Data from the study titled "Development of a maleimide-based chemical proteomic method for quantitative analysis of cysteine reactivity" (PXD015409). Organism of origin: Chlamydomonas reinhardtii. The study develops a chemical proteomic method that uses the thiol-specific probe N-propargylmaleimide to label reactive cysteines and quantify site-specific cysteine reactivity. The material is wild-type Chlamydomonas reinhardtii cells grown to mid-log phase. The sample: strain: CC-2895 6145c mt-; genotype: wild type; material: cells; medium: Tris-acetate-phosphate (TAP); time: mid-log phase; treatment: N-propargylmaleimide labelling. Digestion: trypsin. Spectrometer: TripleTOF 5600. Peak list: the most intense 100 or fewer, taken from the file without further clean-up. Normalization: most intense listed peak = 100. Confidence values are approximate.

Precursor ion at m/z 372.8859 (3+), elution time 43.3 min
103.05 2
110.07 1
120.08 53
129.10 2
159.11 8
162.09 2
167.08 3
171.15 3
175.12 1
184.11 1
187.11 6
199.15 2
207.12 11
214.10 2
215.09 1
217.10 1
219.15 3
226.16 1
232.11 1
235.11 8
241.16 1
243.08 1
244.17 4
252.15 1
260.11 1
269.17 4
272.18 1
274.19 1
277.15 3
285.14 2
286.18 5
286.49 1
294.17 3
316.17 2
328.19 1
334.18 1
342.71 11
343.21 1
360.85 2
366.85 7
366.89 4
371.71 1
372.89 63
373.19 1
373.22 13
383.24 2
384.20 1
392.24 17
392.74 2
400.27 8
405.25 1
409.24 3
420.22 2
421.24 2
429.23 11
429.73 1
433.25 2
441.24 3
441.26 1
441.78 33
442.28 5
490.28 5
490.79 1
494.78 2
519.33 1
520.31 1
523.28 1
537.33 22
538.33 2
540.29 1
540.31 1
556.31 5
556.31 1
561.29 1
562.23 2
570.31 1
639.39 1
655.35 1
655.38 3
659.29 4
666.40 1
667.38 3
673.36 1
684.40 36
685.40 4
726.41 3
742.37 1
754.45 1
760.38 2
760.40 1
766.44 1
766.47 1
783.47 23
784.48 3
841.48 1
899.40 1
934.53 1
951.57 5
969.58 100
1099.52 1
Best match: FSVVFHRPK
Estimated confidence: 99%
Modified residues: none | Calculated mass: 1115.6240 Da | Explained intensity: 83% | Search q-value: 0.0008
Peak identities: 110.07 = imm H, 120.08 = imm F, 129.10 = y_1-18, 159.11 = internal SV-28, 171.15 = internal VV-28, 187.11 = internal SV, 199.15 = internal VV, 207.12 = a_2, 217.10 = b_2-18, 235.11 = b_2, 244.17 = y_2, 269.17 = y_4(2+), 285.14 = internal FH, 286.18 = internal SVV, 294.17 = internal HR, 316.17 = b_3-18, 342.71 = y_5(2+), 343.21 = y_5(2+)+i, 366.89 = precursor-18(3+), 372.89 = precursor(3+), 373.22 = precursor(3+)+i, 383.24 = y_3-17, 392.24 = y_6(2+), 392.74 = y_6(2+)+i, 400.27 = y_3, 405.25 = a_4, 433.25 = b_4, 441.24 = internal FHR, 441.78 = y_7(2+), 442.28 = y_7(2+)+i, 519.33 = y_4-18, 520.31 = y_4-17, 537.33 = y_4, 538.33 = y_4+i, 540.31 = internal VFHR, 667.38 = y_5-17, 684.40 = y_5, 685.40 = y_5+i, 766.44 = y_6-17, 783.47 = y_6, 784.48 = y_6+i, 951.57 = y_8-18, 969.58 = y_8